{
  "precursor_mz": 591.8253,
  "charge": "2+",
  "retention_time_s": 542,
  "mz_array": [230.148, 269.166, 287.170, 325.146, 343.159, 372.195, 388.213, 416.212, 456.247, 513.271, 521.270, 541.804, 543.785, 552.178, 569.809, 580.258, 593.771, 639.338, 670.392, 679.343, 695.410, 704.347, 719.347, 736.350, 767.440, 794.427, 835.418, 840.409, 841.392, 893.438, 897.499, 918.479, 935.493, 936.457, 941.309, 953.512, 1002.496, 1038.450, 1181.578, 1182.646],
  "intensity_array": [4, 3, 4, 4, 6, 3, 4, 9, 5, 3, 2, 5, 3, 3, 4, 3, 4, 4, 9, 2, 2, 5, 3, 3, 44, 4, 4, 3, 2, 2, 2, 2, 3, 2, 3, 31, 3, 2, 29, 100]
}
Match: TKGEPPIANQK - 0.99
Elemental formula: C51H87N15O17 | Monoisotopic mass: 1181.6404 Da | Mass error: -3.7 ppm | Share of listed intensity explained: 65% | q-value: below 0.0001 | Protein's organism: Flavobacterium johnsoniae | Observed mass: 1181.636 Da | Stretches of unproven order: T1-K2, P6-A8, N9-K11
Annotation: 230.148 [b2], 269.166 [b3-H2O], 287.170 [b3], 372.195 [y3-NH3], 416.212 [b4], 513.271 [b5], 670.392 [y6], 767.440 [y7], 794.427 [b8], 935.493 [y9-H2O], 953.512 [y9], 1182.646 [prec]

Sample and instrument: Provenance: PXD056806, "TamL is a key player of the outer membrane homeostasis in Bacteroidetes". The material is from Flavobacterium johnsoniae. Experimental condition: medium: CYE medium. The peptides result from digestion with trypsin. What were the spectra measured on? timsTOF Pro.